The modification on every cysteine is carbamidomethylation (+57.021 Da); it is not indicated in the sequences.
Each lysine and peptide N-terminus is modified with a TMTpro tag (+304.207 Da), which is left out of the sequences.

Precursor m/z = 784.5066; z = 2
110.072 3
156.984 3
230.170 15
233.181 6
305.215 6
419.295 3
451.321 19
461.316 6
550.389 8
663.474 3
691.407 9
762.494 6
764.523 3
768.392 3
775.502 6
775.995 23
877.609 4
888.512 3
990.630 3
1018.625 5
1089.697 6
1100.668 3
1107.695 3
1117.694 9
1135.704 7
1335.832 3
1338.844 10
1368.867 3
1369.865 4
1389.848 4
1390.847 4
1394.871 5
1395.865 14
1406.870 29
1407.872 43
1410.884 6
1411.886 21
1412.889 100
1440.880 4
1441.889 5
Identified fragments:
mz,ion
305.215,whole tag
451.321,y1
461.316,b1
550.389,y2
663.474,y3
691.407,b3
764.523,y4
775.502,p-H2O^2
775.995,p-NH3^2
877.609,y5
888.512,b5-NH3
990.630,a6
1018.625,b6
1089.697,a7
1100.668,b7-NH3
1107.695,y7
1117.694,b7
First choice: RTEITIVK 99%
Modified residues: only the fixed ones
Elemental formula: C58[13C]14H128N14[15N]4O19
Matched intensity: 28%
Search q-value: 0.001

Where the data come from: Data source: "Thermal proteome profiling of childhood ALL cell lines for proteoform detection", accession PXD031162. The specimen is from Homo sapiens. Conditions of this sample: material: cells; health: childhood B cell precursor acute lymphoblastic leukemia; extract: soluble protein after heat treatment; fraction: 57. The digest was prepared with trypsin. Measured on Q Exactive HF (HCD).